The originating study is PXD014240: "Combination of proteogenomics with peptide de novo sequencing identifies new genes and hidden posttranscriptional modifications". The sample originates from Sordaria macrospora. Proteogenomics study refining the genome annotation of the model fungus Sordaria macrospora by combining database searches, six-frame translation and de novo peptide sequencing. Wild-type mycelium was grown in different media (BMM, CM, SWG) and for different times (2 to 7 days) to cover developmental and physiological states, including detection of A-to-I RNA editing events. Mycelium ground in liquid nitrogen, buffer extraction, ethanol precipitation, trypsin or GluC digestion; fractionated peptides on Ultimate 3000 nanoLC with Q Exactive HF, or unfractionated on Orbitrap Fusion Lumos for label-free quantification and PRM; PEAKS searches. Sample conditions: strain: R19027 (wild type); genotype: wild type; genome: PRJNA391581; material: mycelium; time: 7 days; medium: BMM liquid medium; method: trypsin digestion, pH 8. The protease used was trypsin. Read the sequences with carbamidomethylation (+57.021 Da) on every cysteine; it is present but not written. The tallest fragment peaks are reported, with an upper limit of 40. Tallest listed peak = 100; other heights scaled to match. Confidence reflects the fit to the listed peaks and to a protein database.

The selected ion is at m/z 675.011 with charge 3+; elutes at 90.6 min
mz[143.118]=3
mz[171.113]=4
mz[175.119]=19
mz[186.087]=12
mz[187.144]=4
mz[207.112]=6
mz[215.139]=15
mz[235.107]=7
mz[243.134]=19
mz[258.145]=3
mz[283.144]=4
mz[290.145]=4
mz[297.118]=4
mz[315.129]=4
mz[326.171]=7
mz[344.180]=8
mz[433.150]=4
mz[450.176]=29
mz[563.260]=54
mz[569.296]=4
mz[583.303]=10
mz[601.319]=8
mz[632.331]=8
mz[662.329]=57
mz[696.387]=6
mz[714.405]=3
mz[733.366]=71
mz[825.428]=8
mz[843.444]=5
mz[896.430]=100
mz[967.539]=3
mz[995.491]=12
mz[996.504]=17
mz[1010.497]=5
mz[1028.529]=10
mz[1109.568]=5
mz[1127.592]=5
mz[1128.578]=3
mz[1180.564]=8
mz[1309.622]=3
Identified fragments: 175.12 y1 +R, 290.15 y2 +D, 450.18 y3 +C, 563.26 y4 +L, 662.33 y5 +V, 733.37 y6 +A, 896.43 y7 +Y, 995.49 y8 +V, 1180.56 y10 +GQ, 1309.62 y11 +E, 243.13 b2 +IE, 344.18 b3 +T, 601.32 b6 +LSG, 714.41 b7 +L, 843.44 b8 +E, 1028.53 b10 +GQ, 1127.59 b11 +V, 433.15 y3-NH3, 326.17 b3-H2O, 583.30 b6-H2O, 696.39 b7-H2O, 825.43 b8-H2O, 215.14 a2, 143.12 internal GL-CO, 171.11 internal GL, 186.09 internal GQ, 207.11 internal YA-CO, 235.11 internal YA, 258.15 internal LSG, 297.12 internal EGQ-H2O, 315.13 internal EGQ
Best candidate: IETLSGLEGQVYAVLCDR
Assignment confidence: 0.99
Modifications: only the fixed ones
Theoretical neutral mass: 2022.0092 Da
Bonds covered: 13 of 17
Protein: Cellular morphogenesis protein (SMACR_00426, A0A8S8ZSJ4)
Protein's organism: Sordaria macrospora